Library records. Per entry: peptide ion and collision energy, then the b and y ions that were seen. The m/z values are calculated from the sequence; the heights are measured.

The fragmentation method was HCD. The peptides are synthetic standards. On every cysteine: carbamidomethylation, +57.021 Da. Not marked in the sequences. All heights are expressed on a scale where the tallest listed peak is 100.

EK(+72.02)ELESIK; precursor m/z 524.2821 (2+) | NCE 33
147.113	36	y1+
260.197	22	y2+
330.166	30	b2+
347.229	77	y3+
459.209	17	b3+
459.761	3	y7++
476.271	49	y4+
589.356	100	y5+
718.398	75	y6+
918.514	40	y7+

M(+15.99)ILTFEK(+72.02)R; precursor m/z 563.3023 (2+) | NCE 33
175.119	17	y1+
261.127	27	b2+
326.177	2	y4++
374.211	19	b3+
375.235	17	y2+
475.258	1	b4+
504.278	11	y3+
651.346	25	y4+
752.394	73	y5+
865.478	100	y6+
978.562	8	y7+

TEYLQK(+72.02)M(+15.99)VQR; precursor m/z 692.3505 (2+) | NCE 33
175.119	42	y1+
231.098	100	b2+
303.178	18	y2+
394.161	37	b3+
402.246	12	y3+
439.232	8	y6++
495.774	5	y7++
507.245	4	b4+
549.281	19	y4+
749.397	41	y5+
835.420	3	b6+
877.456	53	y6+
990.540	29	y7+
1153.603	26	y8+

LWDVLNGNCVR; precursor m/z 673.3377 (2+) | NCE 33
175.119	40	y1+
274.187	3	y2+
300.171	31	b2+
415.198	61	b3+
434.218	6	y3+
514.266	4	b4+
548.261	4	y4+
605.282	21	y5+
719.325	65	y6+
832.409	82	y7+
931.478	34	y8+
1046.505	100	y9+
1232.584	5	y10+

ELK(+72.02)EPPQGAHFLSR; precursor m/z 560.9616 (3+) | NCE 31
175.119	8	y1+
222.129	1	b3++
243.134	4	b2+
262.151	7	y2+
375.235	4	y3+
394.214	2	y7++
443.250	10	b3+
458.243	5	y8++
476.243	1	b8++
506.770	25	y9++
522.303	7	y4+
555.296	100	y10++
572.293	1	b4+
619.817	3	y11++
659.362	7	y5+
669.345	1	b5+
719.875	2	y12++
730.399	3	y6+
776.418	3	y13++
787.421	8	y7+
915.480	2	y8+
1012.532	9	y9+
1109.585	2	y10+

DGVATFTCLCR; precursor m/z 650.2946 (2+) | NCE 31
173.056	25	b2+
175.119	96	y1+
272.124	100	b3+
335.150	5	y2+
343.161	19	b4+
355.160	9	y5++
428.694	5	y6++
444.209	19	b5+
448.234	19	y3+
564.270	6	y9++
608.264	29	y4+
692.325	27	b7+
709.312	71	y5+
856.380	43	y6+
957.428	84	y7+
965.440	1	b9+
1028.465	64	y8+

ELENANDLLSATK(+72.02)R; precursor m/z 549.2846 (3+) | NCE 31
175.119	73	y1+
188.121	1	y2++
238.645	1	y3++
243.134	17	b2+
274.164	3	y4++
317.680	1	y5++
372.177	5	b3+
374.222	4	y6++
375.235	10	y2+
476.283	30	y3+
486.219	2	b4+
488.277	1	y8++
545.299	1	y9++
547.320	27	y4+
557.257	19	b5+
634.352	100	y5+
671.299	1	b6+
736.367	6	b13++
747.436	31	y6+
786.326	17	b7+
860.520	6	y7+
899.411	3	b8+
975.547	1	y8+
1271.611	1	b12+

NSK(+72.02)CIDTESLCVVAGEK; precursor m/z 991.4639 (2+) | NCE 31
147.113	12	y1+
202.082	8	b2+
276.155	6	y2+
333.177	44	y3+
402.198	100	b3+
404.214	80	y4+
503.282	49	y5+
596.798	1	y11++
602.351	21	y6+
610.777	1	b10++
710.853	3	y13++
891.388	2	b7+
918.411	5	b16++
934.442	11	y16++
962.498	2	y9+
1091.540	1	y10+
1107.462	8	b9+
1192.588	1	y11+
1420.699	1	y13+

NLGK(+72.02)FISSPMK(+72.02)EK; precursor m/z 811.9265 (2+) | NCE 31
147.113	47	y1+
228.134	89	b2+
285.156	30	b3+
396.202	4	y6++
476.271	7	y3+
485.272	31	b4+
496.260	12	y8++
574.294	8	b10++
632.340	6	b5+
669.852	3	y10++
704.365	39	y5+
745.424	6	b6+
791.397	29	y6+
878.429	100	y7+
919.488	4	b8+
991.513	41	y8+
1016.541	6	b9+
1138.581	60	y9+
1147.582	2	b10+
1338.697	3	y10+
1395.719	19	y11+

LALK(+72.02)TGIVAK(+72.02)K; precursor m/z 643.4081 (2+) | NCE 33
147.113	11	y1+
185.128	41	b2+
298.213	8	b3+
300.192	2	b5++
347.229	30	y2+
385.245	16	b7++
418.266	39	y3+
470.297	1	b9++
494.806	7	y8++
498.329	5	b4+
517.334	26	y4+
551.348	6	y9++
599.376	2	b5+
630.419	6	y5+
656.398	3	b6+
687.440	48	y6+
769.482	1	b7+
788.488	100	y7+
988.604	39	y8+
1101.688	21	y9+
1172.725	3	y10+

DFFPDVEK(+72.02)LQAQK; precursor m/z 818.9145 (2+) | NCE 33
147.113	27	y1+
263.103	88	b2+
275.171	15	y2+
346.208	25	y3+
410.171	7	b3+
474.267	33	y4+
507.224	4	b4+
587.351	41	y5+
614.333	59	y10++
687.867	5	y11++
761.401	5	y12++
787.467	29	y6+
916.510	48	y7+
1015.578	23	y8+
1130.605	34	y9+
1227.658	100	y10+
1374.726	6	y11+

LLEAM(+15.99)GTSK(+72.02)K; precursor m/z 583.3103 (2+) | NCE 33
147.113	21	y1+
227.175	66	b2+
347.229	19	y2+
356.218	16	b3+
370.186	4	y6++
405.705	8	y7++
434.261	23	y3+
526.768	6	y9++
535.309	13	y4+
592.330	67	y5+
739.365	23	y6+
810.403	67	y7+
939.445	100	y8+
1052.529	17	y9+

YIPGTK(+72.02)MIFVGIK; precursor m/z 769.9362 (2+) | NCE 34
147.113	36	y1+
260.197	10	y2+
277.155	10	b2+
317.218	35	y3+
416.287	18	y4+
504.302	2	y8++
554.825	4	y9++
563.355	25	y5+
631.862	100	y11++
676.439	18	y6+
688.405	3	y12++
807.480	28	y7+
1007.596	13	y8+
1108.643	11	y9+
1165.665	30	y10+
1262.718	38	y11+

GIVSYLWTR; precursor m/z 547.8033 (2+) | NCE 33
171.113	31	b2+
175.119	21	y1+
270.181	5	b3+
276.167	6	y2+
357.213	3	b4+
462.246	24	y3+
575.330	21	y4+
738.393	29	y5+
825.425	100	y6+
924.494	53	y7+